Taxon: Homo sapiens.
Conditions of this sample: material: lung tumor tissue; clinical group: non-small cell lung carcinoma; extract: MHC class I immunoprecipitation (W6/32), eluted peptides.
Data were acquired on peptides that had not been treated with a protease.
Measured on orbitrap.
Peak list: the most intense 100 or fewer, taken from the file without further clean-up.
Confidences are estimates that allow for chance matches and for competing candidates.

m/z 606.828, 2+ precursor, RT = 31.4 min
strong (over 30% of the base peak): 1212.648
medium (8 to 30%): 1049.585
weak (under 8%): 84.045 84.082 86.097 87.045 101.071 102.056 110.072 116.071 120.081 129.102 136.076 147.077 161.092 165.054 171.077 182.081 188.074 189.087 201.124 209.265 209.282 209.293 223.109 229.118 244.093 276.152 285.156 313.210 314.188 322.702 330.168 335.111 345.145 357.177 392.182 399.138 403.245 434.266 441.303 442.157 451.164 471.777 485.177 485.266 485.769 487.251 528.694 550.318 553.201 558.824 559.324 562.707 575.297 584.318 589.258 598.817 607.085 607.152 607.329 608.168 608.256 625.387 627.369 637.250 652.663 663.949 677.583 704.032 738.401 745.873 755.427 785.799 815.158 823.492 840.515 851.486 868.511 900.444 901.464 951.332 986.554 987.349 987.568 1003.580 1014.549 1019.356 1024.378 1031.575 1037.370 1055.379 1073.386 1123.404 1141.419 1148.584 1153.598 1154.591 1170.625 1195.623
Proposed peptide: RRKGEQIYY
Confidence: 90%
Modifications: none; Intensity explained: 72%; Backbone bonds with an ion: 6 of 8; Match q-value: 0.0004; Protein: Lymphocyte antigen 86 (LY86, O95711); Position in protein: 114-122; Organism: Homo sapiens
What each peak is:
84.045 imm E-H2O
84.082 imm K-NH3
86.097 imm L/I
101.071 imm Q
102.056 imm E
136.076 imm Y
182.081 y1
313.210 b2
314.188 b5 2+
345.145 y2
441.303 b3
627.369 b5
738.401 b6-NH3
755.427 b6
840.515 a7
851.486 b7-NH3
868.511 b7
900.444 y7
1003.580 a8
1014.549 b8-NH3
1031.575 b8
1212.648 precursor